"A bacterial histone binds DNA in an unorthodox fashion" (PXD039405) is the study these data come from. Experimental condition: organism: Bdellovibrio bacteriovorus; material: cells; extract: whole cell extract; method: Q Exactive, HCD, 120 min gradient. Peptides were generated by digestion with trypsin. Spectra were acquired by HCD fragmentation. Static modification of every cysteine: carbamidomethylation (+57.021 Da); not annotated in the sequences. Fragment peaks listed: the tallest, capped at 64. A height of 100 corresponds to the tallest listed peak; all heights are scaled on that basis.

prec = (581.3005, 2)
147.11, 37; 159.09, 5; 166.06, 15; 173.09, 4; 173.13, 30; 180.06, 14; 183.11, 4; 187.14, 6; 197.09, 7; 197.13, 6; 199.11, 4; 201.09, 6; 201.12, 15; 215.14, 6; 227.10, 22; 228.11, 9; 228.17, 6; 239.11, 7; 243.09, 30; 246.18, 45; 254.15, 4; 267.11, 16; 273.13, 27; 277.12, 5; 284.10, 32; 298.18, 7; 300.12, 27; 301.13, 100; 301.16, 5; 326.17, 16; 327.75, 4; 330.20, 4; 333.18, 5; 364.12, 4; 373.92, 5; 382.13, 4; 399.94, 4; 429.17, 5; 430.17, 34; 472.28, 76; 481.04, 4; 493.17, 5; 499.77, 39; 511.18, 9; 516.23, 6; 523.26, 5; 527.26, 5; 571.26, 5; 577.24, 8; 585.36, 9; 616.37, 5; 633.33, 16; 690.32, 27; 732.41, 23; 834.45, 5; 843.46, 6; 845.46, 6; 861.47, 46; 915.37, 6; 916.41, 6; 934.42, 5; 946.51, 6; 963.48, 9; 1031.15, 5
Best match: YHEFLPEVK, 0.99
Formula: C56H80N12O15 | Monoisotopic mass: 1160.5866 Da | Mass error: -0.1 ppm | Share of listed intensity explained: 58% | Backbone bonds with an ion: 7 of 8 | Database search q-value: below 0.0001 | Stretches of unproven order: P6-E7
Explained peaks: [(147.11, "y1"), (246.18, "y2"), (472.28, "y4"), (585.36, "y5"), (861.47, "y7"), (499.77, "y8^2+"), (301.13, "b2"), (430.17, "b3"), (577.24, "b4"), (690.32, "b5"), (916.41, "b7"), (228.17, "y2-H2O"), (843.46, "y7-H2O"), (273.13, "a2"), (199.11, "int. PE-CO"), (227.10, "int. PE"), (239.11, "int. HE-CO"), (267.11, "int. HE"), (277.12, "int. EF"), (326.17, "int. PEV"), (527.26, "int. HEFL")]